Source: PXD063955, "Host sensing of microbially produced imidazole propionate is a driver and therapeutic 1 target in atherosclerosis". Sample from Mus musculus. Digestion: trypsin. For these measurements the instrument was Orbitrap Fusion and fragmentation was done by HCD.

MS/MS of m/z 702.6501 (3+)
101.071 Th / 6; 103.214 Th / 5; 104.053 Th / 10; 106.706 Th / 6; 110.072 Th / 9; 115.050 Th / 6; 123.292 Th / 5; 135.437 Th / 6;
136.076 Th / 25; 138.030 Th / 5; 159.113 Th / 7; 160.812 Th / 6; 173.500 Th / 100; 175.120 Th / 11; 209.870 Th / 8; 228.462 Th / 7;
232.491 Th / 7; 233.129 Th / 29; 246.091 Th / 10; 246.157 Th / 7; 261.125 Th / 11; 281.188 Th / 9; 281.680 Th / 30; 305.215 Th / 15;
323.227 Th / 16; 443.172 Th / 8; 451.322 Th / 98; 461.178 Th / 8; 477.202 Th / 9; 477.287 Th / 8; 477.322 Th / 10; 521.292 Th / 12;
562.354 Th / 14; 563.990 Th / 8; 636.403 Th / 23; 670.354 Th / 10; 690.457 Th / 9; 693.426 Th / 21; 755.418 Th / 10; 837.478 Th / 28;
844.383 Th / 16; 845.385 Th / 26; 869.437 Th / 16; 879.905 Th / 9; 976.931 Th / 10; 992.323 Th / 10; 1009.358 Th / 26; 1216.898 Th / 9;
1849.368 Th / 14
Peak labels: imm Q 101.071, imm M 104.053, internal-GG 115.050, imm Y 136.076, internal-PY-CO 233.129, b3 246.091, internal-PY 261.125, y2-NH3²⁺ 281.680, intact tag 305.215, b6-H2O 443.172, y1 451.322, b6 461.178, y2-NH3 562.354, y3 636.403, y4 693.426, y6 837.478, b11-NH3 992.323, b11 1009.358
Peptide matches:
  MGGGGTMNMGDPYGSGGQK[TMTpro] (confidence 90%)
Modified residues: a TMTpro tag on K19 | Molecular formula: C79[13C]7H137N23[15N]2O30S3 | Error: -0.8 ppm | Intensity explained: 49% | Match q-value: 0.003 | Organism: Mus musculus